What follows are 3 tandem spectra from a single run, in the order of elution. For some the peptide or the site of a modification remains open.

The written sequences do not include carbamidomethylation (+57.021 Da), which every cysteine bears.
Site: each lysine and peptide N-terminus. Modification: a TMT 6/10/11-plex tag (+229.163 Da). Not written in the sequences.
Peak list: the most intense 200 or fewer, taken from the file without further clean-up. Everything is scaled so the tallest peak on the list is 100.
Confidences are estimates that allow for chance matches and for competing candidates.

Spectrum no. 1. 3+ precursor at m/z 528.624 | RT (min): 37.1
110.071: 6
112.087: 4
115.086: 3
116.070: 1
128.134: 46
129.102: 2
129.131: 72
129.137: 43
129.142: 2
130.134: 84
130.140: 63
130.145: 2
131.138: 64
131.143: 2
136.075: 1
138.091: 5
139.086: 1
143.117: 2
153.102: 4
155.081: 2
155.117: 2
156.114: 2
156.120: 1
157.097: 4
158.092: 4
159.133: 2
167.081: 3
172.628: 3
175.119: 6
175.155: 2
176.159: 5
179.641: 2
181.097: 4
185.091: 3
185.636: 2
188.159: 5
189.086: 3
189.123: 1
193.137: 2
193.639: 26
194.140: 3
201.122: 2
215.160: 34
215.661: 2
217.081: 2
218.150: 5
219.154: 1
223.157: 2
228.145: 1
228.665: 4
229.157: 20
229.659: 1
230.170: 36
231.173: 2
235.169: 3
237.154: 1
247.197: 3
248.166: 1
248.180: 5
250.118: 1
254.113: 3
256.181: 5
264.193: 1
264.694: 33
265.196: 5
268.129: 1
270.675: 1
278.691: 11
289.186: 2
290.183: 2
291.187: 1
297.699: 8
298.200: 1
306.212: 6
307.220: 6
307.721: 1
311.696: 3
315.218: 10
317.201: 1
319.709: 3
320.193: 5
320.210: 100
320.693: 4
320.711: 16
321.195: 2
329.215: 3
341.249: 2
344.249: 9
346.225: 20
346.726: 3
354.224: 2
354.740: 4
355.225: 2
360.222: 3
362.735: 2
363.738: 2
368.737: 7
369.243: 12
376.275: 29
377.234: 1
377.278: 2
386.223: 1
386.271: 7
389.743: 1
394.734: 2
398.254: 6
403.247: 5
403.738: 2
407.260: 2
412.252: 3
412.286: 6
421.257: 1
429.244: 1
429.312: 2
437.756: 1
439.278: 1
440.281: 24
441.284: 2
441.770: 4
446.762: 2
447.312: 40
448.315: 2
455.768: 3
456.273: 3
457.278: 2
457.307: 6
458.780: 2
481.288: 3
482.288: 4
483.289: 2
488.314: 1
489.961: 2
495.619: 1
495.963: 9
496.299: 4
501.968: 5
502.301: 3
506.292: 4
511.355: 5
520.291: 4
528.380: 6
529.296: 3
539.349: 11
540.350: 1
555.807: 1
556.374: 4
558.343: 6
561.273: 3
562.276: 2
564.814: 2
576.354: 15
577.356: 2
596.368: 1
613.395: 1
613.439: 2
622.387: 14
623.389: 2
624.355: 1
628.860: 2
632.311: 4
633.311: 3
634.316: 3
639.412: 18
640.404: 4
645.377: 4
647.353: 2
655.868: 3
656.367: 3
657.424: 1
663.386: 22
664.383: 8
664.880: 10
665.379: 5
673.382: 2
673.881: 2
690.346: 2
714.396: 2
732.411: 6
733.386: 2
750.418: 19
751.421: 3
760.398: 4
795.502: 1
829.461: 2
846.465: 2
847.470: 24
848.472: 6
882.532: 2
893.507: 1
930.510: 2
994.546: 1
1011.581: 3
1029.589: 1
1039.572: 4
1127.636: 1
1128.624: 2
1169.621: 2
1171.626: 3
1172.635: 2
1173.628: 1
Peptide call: RAVT[Phospho]NASQAK
Conf.: 95%
Peak annotations:
* 376.275 = y(1)
* 447.312 = y(2)
* 386.271 = b(1)
* 193.639 = b(1)++
* 457.307 = b(2)
* 229.157 = b(2)++
* 556.374 = b(3)
* 278.691 = b(3)++
* 558.343 = y(3)-NH3
* 645.377 = y(4)-NH3
* 930.510 = y(7)-H3PO4
* 1029.589 = y(8)-H3PO4
* 440.281 = b(2)-NH3
* 539.349 = b(3)-NH3
* 639.412 = b(4)-H3PO4
* 320.210 = b(4)-H3PO4++
* 377.234 = b(5)-H3PO4++
* 520.291 = b(8)-H3PO4++
* 555.807 = b(9)-H3PO4++
* 429.312 = a(2)
* 495.963 = p-H3PO4+++
* 112.087 = immonium R-NH3
* 230.170 = intact tag
* 128.134 = tag reporter
* 129.131 = tag reporter
* 129.137 = tag reporter
* 129.142 = tag reporter
* 130.134 = tag reporter
* 130.140 = tag reporter
* 130.145 = tag reporter
* 131.138 = tag reporter
* 131.143 = tag reporter
* 194.140 = b(1)++ 13C
* 229.659 = b(2)++ 13C
* 231.173 = intact tag 13C
* 320.711 = b(4)-H3PO4++ 13C
* 377.278 = y(1) 13C
* 441.284 = b(2)-NH3 13C
* 448.315 = y(2) 13C
* 496.299 = p-H3PO4+++ 13C
* 540.350 = b(3)-NH3 13C

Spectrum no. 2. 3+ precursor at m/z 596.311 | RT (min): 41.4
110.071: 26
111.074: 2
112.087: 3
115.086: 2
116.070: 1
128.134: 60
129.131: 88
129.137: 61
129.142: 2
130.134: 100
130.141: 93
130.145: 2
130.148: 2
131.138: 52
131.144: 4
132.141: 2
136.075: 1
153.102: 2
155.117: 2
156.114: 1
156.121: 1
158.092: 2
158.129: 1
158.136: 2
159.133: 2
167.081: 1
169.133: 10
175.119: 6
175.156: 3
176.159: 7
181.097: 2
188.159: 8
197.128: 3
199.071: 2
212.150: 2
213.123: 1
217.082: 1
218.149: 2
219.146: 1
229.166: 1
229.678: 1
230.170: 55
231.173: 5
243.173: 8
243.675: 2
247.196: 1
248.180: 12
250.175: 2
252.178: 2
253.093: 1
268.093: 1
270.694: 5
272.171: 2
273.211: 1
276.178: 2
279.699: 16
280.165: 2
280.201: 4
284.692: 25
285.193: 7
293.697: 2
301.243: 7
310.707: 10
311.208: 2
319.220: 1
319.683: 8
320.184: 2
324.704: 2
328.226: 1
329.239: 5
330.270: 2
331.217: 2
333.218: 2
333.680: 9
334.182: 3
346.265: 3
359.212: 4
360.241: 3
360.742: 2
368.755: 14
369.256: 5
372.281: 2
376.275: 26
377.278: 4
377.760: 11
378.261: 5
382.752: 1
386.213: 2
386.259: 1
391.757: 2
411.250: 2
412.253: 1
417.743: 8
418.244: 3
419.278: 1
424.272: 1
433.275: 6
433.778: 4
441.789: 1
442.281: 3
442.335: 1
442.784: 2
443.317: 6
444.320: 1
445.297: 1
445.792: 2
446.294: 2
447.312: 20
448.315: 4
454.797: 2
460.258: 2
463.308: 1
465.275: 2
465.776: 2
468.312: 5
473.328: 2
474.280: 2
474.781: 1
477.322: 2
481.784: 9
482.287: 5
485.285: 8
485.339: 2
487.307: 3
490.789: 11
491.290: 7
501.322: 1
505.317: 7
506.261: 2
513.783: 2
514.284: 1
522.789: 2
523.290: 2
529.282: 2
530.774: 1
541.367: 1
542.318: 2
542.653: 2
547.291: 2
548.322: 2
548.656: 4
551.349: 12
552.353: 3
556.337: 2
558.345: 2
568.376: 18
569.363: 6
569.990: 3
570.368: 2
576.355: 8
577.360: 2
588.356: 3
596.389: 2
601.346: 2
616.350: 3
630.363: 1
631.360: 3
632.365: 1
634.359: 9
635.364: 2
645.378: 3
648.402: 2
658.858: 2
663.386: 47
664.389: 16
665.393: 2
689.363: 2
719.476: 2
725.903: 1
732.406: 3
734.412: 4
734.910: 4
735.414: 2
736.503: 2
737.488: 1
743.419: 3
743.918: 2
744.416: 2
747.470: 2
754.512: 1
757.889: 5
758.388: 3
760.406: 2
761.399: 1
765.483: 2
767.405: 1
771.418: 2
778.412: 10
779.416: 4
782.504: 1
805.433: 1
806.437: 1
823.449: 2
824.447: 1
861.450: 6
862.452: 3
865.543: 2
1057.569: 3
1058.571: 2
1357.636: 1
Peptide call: VRTPVM[Oxidation]N[Deamidated]S[Phospho]EAK
Conf.: 45%
Close rivals: VRT[Phospho]PVM[Oxidation]NSEAK picked at isotope +1 35%; VRTPVM[Oxidation]NS[Phospho]EAK picked at isotope +1 10%
Peak annotations (first sequence):
* 376.275 = y(1)
* 447.312 = y(2)
* 576.355 = y(3)
* 329.239 = b(1)
* 485.339 = b(2)
* 243.173 = b(2)++
* 293.697 = b(3)++
* 782.504 = b(5)
* 391.757 = b(5)++
* 465.275 = b(6)++
* 522.789 = b(7)++
* 558.345 = y(3)-H2O
* 280.165 = y(3)-NH3++
* 645.378 = y(4)-H3PO4
* 760.406 = y(5)-H3PO4
* 468.312 = b(2)-NH3
* 568.376 = b(3)-H2O
* 569.363 = b(3)-NH3
* 284.692 = b(3)-H2O++
* 333.218 = b(4)-H2O++
* 765.483 = b(5)-NH3
* 382.752 = b(5)-H2O++
* 865.543 = b(6)-CH4SO
* 513.783 = b(7)-H2O++
* 301.243 = a(1)
* 754.512 = a(5)
* 112.087 = immonium R-NH3
* 230.170 = intact tag
* 128.134 = tag reporter
* 129.131 = tag reporter
* 129.137 = tag reporter
* 129.142 = tag reporter
* 130.134 = tag reporter
* 130.141 = tag reporter
* 130.145 = tag reporter
* 130.148 = tag reporter
* 131.138 = tag reporter
* 131.144 = tag reporter
* 132.141 = tag reporter 13C
* 231.173 = intact tag 13C
* 243.675 = b(2)++ 13C
* 285.193 = b(3)-H2O++ 13C
* 377.278 = y(1) 13C
* 448.315 = y(2) 13C
* 465.776 = b(6)++ 13C
* 514.284 = b(7)-H2O++ 13C
* 523.290 = b(7)++ 13C
* 570.368 = b(3)-NH3 13C
* 577.360 = y(3) 13C

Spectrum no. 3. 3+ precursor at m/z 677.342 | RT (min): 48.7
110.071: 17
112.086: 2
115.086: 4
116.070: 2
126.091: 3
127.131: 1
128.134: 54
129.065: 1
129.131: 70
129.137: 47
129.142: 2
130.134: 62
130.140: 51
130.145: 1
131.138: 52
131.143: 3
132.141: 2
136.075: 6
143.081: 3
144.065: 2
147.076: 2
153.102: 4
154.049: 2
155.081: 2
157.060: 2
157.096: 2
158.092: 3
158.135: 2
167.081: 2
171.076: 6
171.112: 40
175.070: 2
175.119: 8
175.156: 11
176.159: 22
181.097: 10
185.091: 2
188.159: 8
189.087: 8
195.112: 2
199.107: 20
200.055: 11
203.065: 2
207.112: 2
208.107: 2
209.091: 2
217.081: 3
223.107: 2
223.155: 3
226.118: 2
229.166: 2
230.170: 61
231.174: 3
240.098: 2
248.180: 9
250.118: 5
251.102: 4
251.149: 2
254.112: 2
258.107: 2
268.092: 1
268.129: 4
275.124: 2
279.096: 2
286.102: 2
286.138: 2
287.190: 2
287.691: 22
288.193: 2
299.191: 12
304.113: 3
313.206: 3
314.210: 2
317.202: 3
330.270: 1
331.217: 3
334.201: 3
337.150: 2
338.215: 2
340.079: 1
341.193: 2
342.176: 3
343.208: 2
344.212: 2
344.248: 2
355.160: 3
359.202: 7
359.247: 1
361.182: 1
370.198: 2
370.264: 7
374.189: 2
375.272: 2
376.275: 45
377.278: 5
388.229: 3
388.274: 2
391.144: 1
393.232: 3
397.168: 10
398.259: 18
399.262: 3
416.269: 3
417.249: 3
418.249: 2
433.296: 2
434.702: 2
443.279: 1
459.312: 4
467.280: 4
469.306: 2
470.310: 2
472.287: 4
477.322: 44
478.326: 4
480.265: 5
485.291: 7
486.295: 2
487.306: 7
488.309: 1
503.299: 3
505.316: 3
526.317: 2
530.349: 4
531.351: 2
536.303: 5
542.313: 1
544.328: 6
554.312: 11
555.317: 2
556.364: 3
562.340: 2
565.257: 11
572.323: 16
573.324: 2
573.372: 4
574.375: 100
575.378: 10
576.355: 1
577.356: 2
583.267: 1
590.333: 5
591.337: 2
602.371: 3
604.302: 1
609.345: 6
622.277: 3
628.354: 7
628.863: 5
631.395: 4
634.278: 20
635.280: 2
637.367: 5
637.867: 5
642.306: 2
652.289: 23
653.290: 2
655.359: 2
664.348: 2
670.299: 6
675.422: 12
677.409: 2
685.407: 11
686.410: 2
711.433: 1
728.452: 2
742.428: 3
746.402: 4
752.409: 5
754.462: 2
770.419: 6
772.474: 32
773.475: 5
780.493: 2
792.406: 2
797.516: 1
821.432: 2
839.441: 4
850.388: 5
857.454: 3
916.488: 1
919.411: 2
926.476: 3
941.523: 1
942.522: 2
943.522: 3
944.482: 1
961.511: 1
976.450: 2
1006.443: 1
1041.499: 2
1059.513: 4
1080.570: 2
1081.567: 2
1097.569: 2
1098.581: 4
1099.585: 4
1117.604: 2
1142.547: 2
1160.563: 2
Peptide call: SVSS[Phospho]PTSSN[Deamidated]TPTPTK
Conf.: 90%
Peak annotations:
* 376.275 = y(1)
* 477.322 = y(2)
* 574.375 = y(3)
* 287.691 = y(3)++
* 675.422 = y(4)
* 338.215 = y(4)++
* 772.474 = y(5)
* 317.202 = b(1)
* 416.269 = b(2)
* 503.299 = b(3)
* 670.299 = b(4)
* 359.247 = y(1)-NH3
* 459.312 = y(2)-H2O
* 556.364 = y(3)-H2O
* 754.462 = y(5)-H2O
* 398.259 = b(2)-H2O
* 485.291 = b(3)-H2O
* 572.323 = b(4)-H3PO4
* 652.289 = b(4)-H2O
* 770.419 = b(6)-H3PO4
* 850.388 = b(6)-H2O
* 857.454 = b(7)-H3PO4
* 944.482 = b(8)-H3PO4
* 1059.513 = b(9)-H3PO4
* 1160.563 = b(10)-H3PO4
* 388.274 = a(2)
* 642.306 = a(4)
* 147.076 = internal-SS-CO
* 157.060 = internal-SS-H2O
* 171.076 = internal-TS-H2O
* 171.112 = internal-PT-CO
* 175.070 = internal-SS
* 181.097 = internal-PT-H2O
* 189.087 = internal-TS
* 199.107 = internal-PT
* 203.065 = internal-SN[Deamidated]
* 217.081 = internal-N[Deamidated]T
* 268.129 = internal-PTS-H2O
* 286.102 = internal-SN[Deamidated]T-H2O
* 286.138 = internal-PTS
* 304.113 = internal-SN[Deamidated]T
* 391.144 = internal-TSSN[Deamidated]
* 230.170 = intact tag
* 127.131 = tag reporter
* 128.134 = tag reporter
* 129.131 = tag reporter
* 129.137 = tag reporter
* 129.142 = tag reporter
* 130.134 = tag reporter
* 130.140 = tag reporter
* 130.145 = tag reporter
* 131.138 = tag reporter
* 131.143 = tag reporter
* 132.141 = tag reporter 13C
* 231.174 = intact tag 13C
* 288.193 = y(3)++ 13C
* 377.278 = y(1) 13C
* 399.262 = b(2)-H2O 13C
* 478.326 = y(2) 13C
* 486.295 = b(3)-H2O 13C
* 573.324 = b(4)-H3PO4 13C
* 575.378 = y(3) 13C
* 653.290 = b(4)-H2O 13C
* 773.475 = y(5) 13C

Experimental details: In terms of species, the sample is from Homo sapiens. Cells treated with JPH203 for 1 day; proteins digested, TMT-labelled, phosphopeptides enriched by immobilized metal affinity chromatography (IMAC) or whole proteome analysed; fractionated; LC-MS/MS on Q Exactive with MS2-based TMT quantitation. Recorded for this sample: strain: KKU-100; material: biliary tract cancer cells; extract: IMAC phosphopeptide enrichment. Proteins were digested with trypsin. The spectra were recorded on Q Exactive.